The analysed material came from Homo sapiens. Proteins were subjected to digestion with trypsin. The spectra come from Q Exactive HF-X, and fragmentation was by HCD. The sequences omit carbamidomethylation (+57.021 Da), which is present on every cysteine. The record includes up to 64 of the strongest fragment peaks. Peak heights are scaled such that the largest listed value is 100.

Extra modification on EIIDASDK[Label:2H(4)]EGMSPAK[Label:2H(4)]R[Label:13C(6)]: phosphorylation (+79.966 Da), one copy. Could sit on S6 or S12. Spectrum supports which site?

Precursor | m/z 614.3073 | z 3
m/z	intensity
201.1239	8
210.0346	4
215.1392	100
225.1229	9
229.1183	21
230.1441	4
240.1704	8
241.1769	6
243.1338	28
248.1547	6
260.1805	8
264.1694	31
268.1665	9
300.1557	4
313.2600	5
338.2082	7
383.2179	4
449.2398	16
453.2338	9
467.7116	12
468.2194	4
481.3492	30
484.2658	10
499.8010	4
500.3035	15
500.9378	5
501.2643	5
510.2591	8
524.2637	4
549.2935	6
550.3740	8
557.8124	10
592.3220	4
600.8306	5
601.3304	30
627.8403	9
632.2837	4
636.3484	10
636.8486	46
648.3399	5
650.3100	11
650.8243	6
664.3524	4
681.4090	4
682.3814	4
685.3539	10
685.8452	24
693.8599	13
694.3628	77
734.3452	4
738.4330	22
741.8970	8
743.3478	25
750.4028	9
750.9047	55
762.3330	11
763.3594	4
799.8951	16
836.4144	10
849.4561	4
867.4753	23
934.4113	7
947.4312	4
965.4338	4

The site is S12: EIIDASDK[Label:2H(4)]EGMS[Phospho]PAK[Label:2H(4)]R[Label:13C(6)]. What is seen for y9 2+ at 549.2935, y5 at 648.3399 and y7 at 836.4144 fits S12 and does not fit S6.

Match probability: 0.99
Assignments:
ion	m/z
ID-CO internal	201.1239
a2	215.1392
b2-H2O	225.1229
ID internal	229.1183
y4 2+	241.1769
b2	243.1338
DK[Label:2H(4)] internal	248.1547
IDA internal	300.1557
y2	313.2600
b3-H2O	338.2082
b4-H2O	453.2338
y4	481.3492
y9-H3PO4 2+	500.3035
b5-H2O	524.2637
y9 2+	549.2935
y5-H3PO4	550.3740
y10-H3PO4 2+	557.8124
y11-H3PO4 2+	601.3304
y12-H3PO4 2+	636.8486
y5	648.3399
y11 2+	650.3100
y6-H3PO4	681.4090
y12 2+	685.8452
y13-H3PO4 2+	694.3628
y13-H2O 2+	734.3452
y7-H3PO4	738.4330
y13 2+	743.3478
y14-H3PO4 2+	750.9047
y14 2+	799.8951
y7	836.4144
y8-H3PO4	867.4753
y8-H2O	947.4312
y8	965.4338